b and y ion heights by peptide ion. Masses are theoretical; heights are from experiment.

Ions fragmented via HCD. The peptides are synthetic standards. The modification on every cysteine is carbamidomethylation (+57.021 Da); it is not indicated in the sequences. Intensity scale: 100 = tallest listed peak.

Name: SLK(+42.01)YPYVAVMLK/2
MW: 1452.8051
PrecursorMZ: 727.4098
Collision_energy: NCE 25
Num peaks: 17
147.113 1 y1
201.123 5 b2
260.197 1 y2
371.229 60 b3
391.237 4 y3
460.767 3 y8 2+
490.306 2 y4
534.292 15 b4
542.299 1 y9 2+
561.343 3 y5
627.352 31 y10 2+
660.411 2 y6
683.894 2 y11 2+
823.475 2 y7
920.527 100 y8
1083.591 64 y9
1253.696 13 y10

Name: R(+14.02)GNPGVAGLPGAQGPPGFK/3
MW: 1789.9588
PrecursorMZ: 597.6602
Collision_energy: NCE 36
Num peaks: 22
147.113 4 y1
248.635 8 b5 2+
294.181 2 y2
298.169 14 b6 2+
333.688 11 b7 2+
342.188 8 b3
351.203 4 y3
362.198 3 b8 2+
448.255 9 y4
478.253 33 y10 2+
496.263 33 b5
545.308 32 y5
595.331 28 b6
602.330 34 y6
666.368 5 b7
723.390 100 b8
730.388 6 y7
801.425 9 y8
836.474 33 b9
858.447 23 y9
955.500 62 y10
1125.605 1 y12

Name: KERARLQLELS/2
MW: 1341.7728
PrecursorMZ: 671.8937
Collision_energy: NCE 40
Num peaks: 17
106.050 10 y1
219.134 18 y2
258.145 4 b2
321.196 15 b5 2+
377.738 30 b6 2+
414.246 10 b3
441.767 20 b7 2+
485.283 6 b4
498.309 8 b8 2+
543.325 23 y9 2+
562.830 100 b9 2+
607.846 7 y10 2+
619.372 14 b10 2+
641.384 8 b5
754.468 10 b6
858.504 3 y7
929.541 11 y8

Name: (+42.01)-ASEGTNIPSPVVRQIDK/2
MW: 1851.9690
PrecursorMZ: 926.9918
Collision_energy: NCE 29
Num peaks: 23
147.113 5 y1
201.087 3 b2
262.140 7 y2
330.130 9 b3
387.151 11 b4
488.199 13 b5
569.833 11 y10 2+
626.375 3 y11 2+
659.383 7 y5
683.396 3 y12 2+
715.326 26 b7
733.920 3 y13 2+
758.452 3 y6
762.431 7 y14 2+
826.952 5 y15 2+
870.468 6 y16 2+
954.573 9 y8
1041.605 4 y9
1138.658 100 y10
1251.742 5 y11
1365.785 6 y12
1523.854 3 y14
1591.844 3 b15

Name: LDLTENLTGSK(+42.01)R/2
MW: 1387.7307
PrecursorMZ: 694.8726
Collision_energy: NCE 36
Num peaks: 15
175.119 32 y1
229.118 47 b2
342.202 6 b3
345.224 5 y2
432.257 7 y3
443.250 5 b4
489.278 54 y4
590.326 100 y5
703.410 41 y6
799.420 4 b7
817.453 82 y7
946.495 67 y8
1047.543 59 y9
1160.627 20 y10
1275.654 14 y11

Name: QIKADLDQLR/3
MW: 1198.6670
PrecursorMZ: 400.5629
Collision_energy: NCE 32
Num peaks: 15
175.119 53 y1
242.150 3 b2
288.203 45 y2
335.200 1 b6 2+
416.262 95 y3
441.282 2 b4
479.769 8 y8 2+
513.285 5 b9 2+
531.289 100 y4
556.309 4 b5
644.373 22 y5
759.400 15 y6
784.420 2 b7
830.437 23 y7
958.532 1 y8

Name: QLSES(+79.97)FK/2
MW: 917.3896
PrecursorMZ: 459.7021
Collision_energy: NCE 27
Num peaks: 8
147.113 56 y1
242.150 11 b2
294.181 35 y2
339.131 33 y5 2+
461.180 28 y3
590.222 10 y4
677.254 100 y5
790.338 10 y6

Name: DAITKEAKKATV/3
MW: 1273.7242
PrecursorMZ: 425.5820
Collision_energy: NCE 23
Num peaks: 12
118.086 5 y1
187.071 20 b2
300.155 4 b3
309.203 15 y6 2+
437.771 10 y8 2+
488.295 56 y9 2+
528.806 2 b10 2+
544.837 100 y10 2+
579.330 11 b11 2+
580.356 6 y11 2+
658.341 6 b6
746.441 8 y7

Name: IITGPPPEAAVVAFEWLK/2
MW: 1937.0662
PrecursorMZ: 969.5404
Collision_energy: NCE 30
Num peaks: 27
147.113 8 y1
227.175 28 b2
260.197 10 y2
328.223 5 b3
385.245 7 b4
446.276 11 y3
482.297 5 b5
567.321 1 y10 2+
575.319 8 y4
579.350 1 b6
680.369 11 y12 2+
722.387 10 y5
728.895 80 y13 2+
777.422 100 y14 2+
793.424 15 y6
805.932 7 y15 2+
856.456 1 y16 2+
892.493 15 y7
991.561 9 y8
1062.598 16 y9
1133.635 12 y10
1262.678 5 y11
1359.731 32 y12
1456.783 47 y13
1553.836 10 y14
1610.858 5 y15
1711.905 4 y16

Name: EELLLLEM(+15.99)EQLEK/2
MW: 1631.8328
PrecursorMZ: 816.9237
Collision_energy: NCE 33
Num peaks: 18
147.113 11 y1
259.092 100 b2
276.155 10 y2
372.177 90 b3
389.239 14 y3
485.261 32 b4
517.298 13 y4
574.797 2 y9 2+
598.345 11 b5
631.339 1 y10 2+
646.341 12 y5
711.429 2 b6
793.376 16 y6
922.419 36 y7
1035.503 52 y8
1148.587 37 y9
1261.671 12 y10
1374.755 3 y11

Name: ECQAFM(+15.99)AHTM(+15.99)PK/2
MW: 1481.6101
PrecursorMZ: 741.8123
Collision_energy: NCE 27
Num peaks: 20
147.113 6 y1
244.166 94 y2
290.081 57 b2
391.201 38 y3
418.139 29 b3
489.176 37 b4
492.249 42 y4
533.246 21 y9 2+
597.276 40 y10 2+
629.308 47 y5
636.245 7 b5
677.291 39 y11 2+
700.345 64 y6
847.380 55 y7
854.317 8 b7
994.448 100 y8
1065.486 91 y9
1092.424 23 b9
1193.544 32 y10
1239.459 36 b10

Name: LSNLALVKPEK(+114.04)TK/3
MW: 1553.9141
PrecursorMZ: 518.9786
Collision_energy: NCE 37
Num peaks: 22
147.113 5 y1
201.123 13 b2
248.160 5 y2
315.166 27 b3
358.701 4 y5 2+
422.748 10 y6 2+
428.250 2 b4
472.282 4 y7 2+
490.298 15 y3
499.287 6 b5
528.824 5 y8 2+
564.343 17 y9 2+
619.341 7 y4
620.885 6 y10 2+
677.906 5 y11 2+
716.394 100 y5
721.422 10 y12 2+
844.489 35 y6
943.557 22 y7
1056.641 14 y8
1127.678 11 y9
1240.762 1 y10

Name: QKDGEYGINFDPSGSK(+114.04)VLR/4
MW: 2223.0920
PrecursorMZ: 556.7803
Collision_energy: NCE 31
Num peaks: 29
175.119 9 y1
288.203 7 y2
315.208 1 y4 2+
358.724 2 y5 2+
387.271 6 y3
389.672 4 b7 2+
430.751 3 y7 2+
446.214 2 b8 2+
479.277 100 y8 2+
482.928 1 y12 3+
503.235 2 b9 2+
536.791 19 y9 2+
558.252 3 b5
610.325 9 y10 2+
629.409 3 y4
634.283 2 b11 2+
667.347 16 y11 2+
716.441 5 y5
721.315 2 b6
723.889 2 y12 2+
752.399 2 y13 2+
773.463 15 y6
778.337 20 b7
860.495 14 y7
891.421 3 b8
957.548 53 y8
1005.464 1 b9
1072.575 14 y9
1219.643 2 y10

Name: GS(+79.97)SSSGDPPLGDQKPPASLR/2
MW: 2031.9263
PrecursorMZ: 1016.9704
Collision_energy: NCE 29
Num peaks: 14
543.325 1 y5
639.862 2 y12 2+
640.378 17 y6
688.388 100 y13 2+
768.473 1 y7
774.412 1 y15 2+
817.928 1 y16 2+
861.444 1 y17 2+
896.531 6 y8
904.961 2 y18 2+
1011.558 1 y9
1068.580 4 y10
1278.716 2 y12
1375.769 8 y13